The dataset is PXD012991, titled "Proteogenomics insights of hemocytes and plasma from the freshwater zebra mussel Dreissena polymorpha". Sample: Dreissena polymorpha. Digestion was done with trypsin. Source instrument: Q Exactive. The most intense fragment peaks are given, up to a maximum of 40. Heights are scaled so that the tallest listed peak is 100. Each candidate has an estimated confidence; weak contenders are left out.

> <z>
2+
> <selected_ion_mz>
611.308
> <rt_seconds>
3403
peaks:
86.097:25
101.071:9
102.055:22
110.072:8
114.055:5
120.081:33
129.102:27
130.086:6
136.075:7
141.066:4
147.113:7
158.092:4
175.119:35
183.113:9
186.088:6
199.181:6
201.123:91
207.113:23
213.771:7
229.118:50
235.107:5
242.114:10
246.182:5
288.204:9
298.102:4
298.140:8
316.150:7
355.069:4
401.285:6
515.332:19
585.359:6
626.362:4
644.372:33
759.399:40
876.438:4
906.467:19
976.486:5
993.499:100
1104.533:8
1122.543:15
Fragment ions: {"y1+ +R": 175.119, "y2+ +I": 288.204, "y3+ +L": 401.285, "y4+ +N": 515.332, "y5+ +E": 644.372, "y6+ +D": 759.399, "y7+ +F": 906.467, "y8+ +S": 993.499, "y9+ +E": 1122.543, "b2+ +VE": 229.118, "b3+ +S": 316.150, "y1-NH3+": 158.092, "y5-H2O+": 626.362, "y9-H2O+": 1104.533, "b3-H2O+": 298.140, "a2+": 201.123, "int SF-CO": 207.113, "int SF": 235.107, "immonium L/I": 86.097, "immonium E": 102.055, "immonium F": 120.081}
Peptide matches:
- VESFDENLIR: high, 99%
Mods: none
Elemental formula: C53H84N14O19
Calculated monoisotopic mass: 1220.6037 Da
Share of listed intensity explained: 80%
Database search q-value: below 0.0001
From protein: E1 ubiquitin-activating enzyme (DPMN_121144, A0A9D4JP70)
Residues: 366-375
Species: Dreissena polymorpha
Precursor neutral mass: 1220.601 Da